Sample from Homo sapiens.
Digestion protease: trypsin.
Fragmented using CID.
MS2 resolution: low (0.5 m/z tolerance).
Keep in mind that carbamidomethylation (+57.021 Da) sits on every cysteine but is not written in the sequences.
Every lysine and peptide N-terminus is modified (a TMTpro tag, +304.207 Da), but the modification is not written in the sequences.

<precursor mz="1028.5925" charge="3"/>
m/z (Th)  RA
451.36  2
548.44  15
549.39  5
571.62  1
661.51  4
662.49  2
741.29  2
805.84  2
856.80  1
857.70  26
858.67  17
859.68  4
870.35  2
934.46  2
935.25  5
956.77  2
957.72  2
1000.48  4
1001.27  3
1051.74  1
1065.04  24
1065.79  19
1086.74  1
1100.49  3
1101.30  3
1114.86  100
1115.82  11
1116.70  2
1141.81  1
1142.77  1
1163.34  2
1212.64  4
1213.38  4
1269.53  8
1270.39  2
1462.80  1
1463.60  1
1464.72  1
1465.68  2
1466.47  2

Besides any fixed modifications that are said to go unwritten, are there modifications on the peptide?
None to report.

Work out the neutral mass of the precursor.
Take the m/z, subtract 1.00728, multiply what remains by 3, and you get 3082.756 Da.

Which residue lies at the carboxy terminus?
Lysine, symbol K.

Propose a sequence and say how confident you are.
{"FVASKPLEEEEMEVPVLPK": "99%"}

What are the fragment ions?
451.36 → y(1)
548.44 → y(2)
549.39 → y(2) iso1
661.51 → y(3)
662.49 → y(3) iso1
741.29 → b(8)^2
857.70 → y(5)
858.67 → y(5) iso1
870.35 → b(10)^2
934.46 → b(11)^2
1065.04 → b(13)^2
1141.81 → b(5)

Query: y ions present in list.
y1, y2, y3 and y5.